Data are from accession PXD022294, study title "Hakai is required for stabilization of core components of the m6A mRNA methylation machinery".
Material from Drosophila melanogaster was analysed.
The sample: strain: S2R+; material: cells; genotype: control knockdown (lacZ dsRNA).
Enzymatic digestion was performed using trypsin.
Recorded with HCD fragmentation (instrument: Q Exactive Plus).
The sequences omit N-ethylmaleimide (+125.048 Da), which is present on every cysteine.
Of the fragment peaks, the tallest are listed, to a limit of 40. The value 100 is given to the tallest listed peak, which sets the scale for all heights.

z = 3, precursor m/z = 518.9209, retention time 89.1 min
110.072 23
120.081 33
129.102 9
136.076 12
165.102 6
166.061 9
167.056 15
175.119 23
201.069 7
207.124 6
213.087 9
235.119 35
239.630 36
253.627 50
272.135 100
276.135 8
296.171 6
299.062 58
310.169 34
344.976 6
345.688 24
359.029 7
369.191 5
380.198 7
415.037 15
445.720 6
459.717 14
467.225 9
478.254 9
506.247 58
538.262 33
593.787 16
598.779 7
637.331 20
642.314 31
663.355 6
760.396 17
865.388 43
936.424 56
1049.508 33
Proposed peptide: RDPHLACVAYER, 0.99
Modified residues: only the fixed ones
Monoisotopic mass: 1553.7409 Da
Cleavages seen: 9 of 11
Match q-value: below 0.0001
Protein: Clathrin heavy chain (Chc, P29742)
Location: 913-924
Taxon: Drosophila melanogaster
Measured neutral mass: 1553.741 Da
Residues whose order the peaks leave open: R1-D2, Y10-E11
Peak identities:
110.072 23 Imm-H
120.081 33 unknown
129.102 9 unknown
136.076 12 Imm-Y
165.102 6 unknown
166.061 9 unknown
167.056 15 unknown
175.119 23 y(1)
201.069 7 unknown
207.124 6 internal PH-CO
213.087 9 internal DP
235.119 35 internal PH
239.630 36 unknown
253.627 50 b(4)^2+
272.135 100 b(2)
276.135 8 unknown
296.171 6 unknown
299.062 58 unknown
310.169 34 b(5)^2+
344.976 6 unknown
345.688 24 b(6)^2+
359.029 7 unknown
369.191 5 b(3)
380.198 7 unknown
415.037 15 unknown
445.720 6 unknown
459.717 14 b(7)^2+
467.225 9 y(3)
478.254 9 a(4)
506.247 58 b(4)
538.262 33 y(4)
593.787 16 y(9)^2+
598.779 7 unknown
637.331 20 y(5)
642.314 31 y(10)^2+
663.355 6 unknown
760.396 17 unknown
865.388 43 y(6)
936.424 56 y(7)
1049.508 33 y(8)